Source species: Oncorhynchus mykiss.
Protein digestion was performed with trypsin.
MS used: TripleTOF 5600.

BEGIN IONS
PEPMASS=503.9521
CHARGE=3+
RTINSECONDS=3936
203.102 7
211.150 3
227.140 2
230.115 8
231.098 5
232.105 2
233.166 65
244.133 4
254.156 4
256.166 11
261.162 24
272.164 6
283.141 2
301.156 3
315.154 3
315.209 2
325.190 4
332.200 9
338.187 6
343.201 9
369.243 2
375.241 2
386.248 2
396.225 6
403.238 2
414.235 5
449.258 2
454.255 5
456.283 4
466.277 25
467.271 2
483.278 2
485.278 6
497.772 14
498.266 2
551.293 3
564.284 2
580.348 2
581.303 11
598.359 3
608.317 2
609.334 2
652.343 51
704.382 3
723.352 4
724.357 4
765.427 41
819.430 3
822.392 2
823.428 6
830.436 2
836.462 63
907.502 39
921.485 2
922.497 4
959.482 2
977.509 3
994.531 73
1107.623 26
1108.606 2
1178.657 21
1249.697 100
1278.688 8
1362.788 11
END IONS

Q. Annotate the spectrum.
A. internal SAA at 230.115; a(2) at 233.166; internal DK at 244.133; internal LAA at 256.166; b(2) at 261.162; b(3) at 332.200; y(2) at 338.187; internal AALS at 343.201; a(4) at 375.241; b(4) at 403.238; y(3)-NH3 at 449.258; y(8)^2 at 454.255; y(3) at 466.277; y(9)^2 at 497.772; y(4)-NH3 at 564.284; y(4) at 581.303; y(5) at 652.343; y(6) at 765.427; y(7)-NH3 at 819.430; y(7) at 836.462; y(8) at 907.502; y(9)-NH3 at 977.509; y(9) at 994.531; y(10) at 1107.623; y(11) at 1178.657; y(12) at 1249.697; y(13) at 1362.788

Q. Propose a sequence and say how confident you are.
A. FLAALSAALADKYR [confident, 99%]

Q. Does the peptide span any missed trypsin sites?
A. Missed cleavages: 1; C-terminal to K12.

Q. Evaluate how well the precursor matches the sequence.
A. The m/z should be 503.9523 in theory, so the error is -0.4 ppm.

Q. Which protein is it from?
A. Globin domain-containing protein (GSONMT00052299001, A0A060XRV6), residues 130 to 143 (shared; other genes: 1).

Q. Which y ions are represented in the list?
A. y2, y3, y4, y5, y6, y7, y8, y9, y10, y11, y12 and y13.